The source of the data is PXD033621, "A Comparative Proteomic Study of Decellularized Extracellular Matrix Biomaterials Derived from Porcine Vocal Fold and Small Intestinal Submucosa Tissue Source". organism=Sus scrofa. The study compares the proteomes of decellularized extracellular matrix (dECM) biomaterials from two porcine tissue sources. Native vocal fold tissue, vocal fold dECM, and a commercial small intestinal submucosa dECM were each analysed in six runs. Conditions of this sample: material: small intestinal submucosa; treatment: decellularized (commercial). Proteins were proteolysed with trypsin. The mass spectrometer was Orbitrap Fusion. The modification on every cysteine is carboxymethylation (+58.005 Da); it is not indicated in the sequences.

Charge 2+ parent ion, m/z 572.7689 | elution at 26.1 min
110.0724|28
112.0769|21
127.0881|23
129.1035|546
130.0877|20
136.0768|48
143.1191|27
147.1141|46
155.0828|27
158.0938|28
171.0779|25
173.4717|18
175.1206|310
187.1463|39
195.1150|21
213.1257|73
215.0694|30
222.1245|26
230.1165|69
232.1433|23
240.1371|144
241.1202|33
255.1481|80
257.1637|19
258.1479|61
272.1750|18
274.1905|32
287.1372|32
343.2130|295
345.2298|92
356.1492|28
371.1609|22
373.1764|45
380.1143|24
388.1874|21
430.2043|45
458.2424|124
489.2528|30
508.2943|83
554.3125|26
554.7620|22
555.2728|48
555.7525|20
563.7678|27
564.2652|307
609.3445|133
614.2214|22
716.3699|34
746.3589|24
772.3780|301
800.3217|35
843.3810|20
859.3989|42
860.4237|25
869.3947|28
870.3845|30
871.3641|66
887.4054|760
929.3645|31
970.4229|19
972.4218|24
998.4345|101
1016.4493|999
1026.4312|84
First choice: KEDM(diox)TYAVR (90%)
Chemical formula: C47H77N13O18S
Taxon: Sus scrofa
Observed mass: 1143.523 Da
Peak labels:
136.0768,immonium Y
158.0938,y1-NH3+
175.1206,y1+
240.1371,b2-H2O+
241.1202,b2-NH3+
257.1637,y2-NH3+
258.1479,b2+
274.1905,y2+
345.2298,y3+
356.1492,b3-NH3+
373.1764,b3+
380.1143,DM(diox)T internal
508.2943,y4+
563.7678,prec-H2O++
564.2652,prec-NH3++
609.3445,y5+
772.3780,y6+
800.3217,b6+
869.3947,y7-H2O+
870.3845,y7-NH3+
871.3641,b7+
887.4054,y7+
970.4229,b8+
998.4345,y8-H2O+
1016.4493,y8+